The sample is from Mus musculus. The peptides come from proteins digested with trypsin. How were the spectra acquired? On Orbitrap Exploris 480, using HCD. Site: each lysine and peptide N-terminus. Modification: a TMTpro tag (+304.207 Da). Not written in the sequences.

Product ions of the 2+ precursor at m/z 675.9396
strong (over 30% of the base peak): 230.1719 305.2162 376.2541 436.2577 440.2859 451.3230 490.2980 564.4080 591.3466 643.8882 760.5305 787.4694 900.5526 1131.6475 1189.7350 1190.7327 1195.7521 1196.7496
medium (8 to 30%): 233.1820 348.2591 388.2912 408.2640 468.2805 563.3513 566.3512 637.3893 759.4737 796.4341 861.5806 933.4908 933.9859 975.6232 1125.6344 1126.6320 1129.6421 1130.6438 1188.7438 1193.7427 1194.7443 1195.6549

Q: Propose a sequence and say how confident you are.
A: ANTPVLK
ID confidence: 0.98

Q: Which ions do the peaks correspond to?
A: y1 = 451.3230, y2 = 564.4080, y4 = 760.5305, y5 = 861.5806, y6 = 975.6232, b1 = 376.2541, b2 = 490.2980, b3 = 591.3466, b5 = 787.4694, b6 = 900.5526, a1 = 348.2591, a3 = 563.3513, a5 = 759.4737, whole tag = 305.2162

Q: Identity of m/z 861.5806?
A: Peak m/z 861.5806 -> y5: the last 5 residues (TPVLK), charge 1+.